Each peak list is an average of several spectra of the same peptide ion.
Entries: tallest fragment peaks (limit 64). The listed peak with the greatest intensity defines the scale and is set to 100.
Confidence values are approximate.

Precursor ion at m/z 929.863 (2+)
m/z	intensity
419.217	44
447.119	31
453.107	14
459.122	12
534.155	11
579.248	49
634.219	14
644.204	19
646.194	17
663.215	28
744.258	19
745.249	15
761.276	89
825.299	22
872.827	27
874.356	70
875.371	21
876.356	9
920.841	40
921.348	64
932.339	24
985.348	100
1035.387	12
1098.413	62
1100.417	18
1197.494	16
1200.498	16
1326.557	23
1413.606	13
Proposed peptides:
- NC[Carbamidomethyl]N[Deamidated]GSGAVIC[Carbamidomethyl]DMC[Carbamidomethyl]GGTGK: 0.80
- N[Deamidated]C[Carbamidomethyl]NGSGAVIC[Carbamidomethyl]DMC[Carbamidomethyl]GGTGK: 0.20
Localization is not certain.
Protein match: Protein PHOTOSYSTEM I ASSEMBLY 2, chloroplastic (PSA2, A0A1D6KL43)
Protein positions: 114-131
Organism: Zea mays
Interpreted peaks, assuming the first: 985.348 [y9]; 761.276 [b8]; 874.356 [b9]; 921.348 [prec-NH3^2]; 1098.413 [y10]; 579.248 [y6]; 419.217 [y5]; 920.841 [prec-H2O^2]; 447.119 [b4]; 872.827 [y17^2]; 825.299 [y8]; 875.371 [b9+i]; 644.204 [b7-H2O]; 744.258 [b8-NH3]; 1197.494 [y11]; 745.249 [b8-NH3+i]; 534.155 [b5]

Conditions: The sample was sourced from Zea mays. Fragmentation method: CID.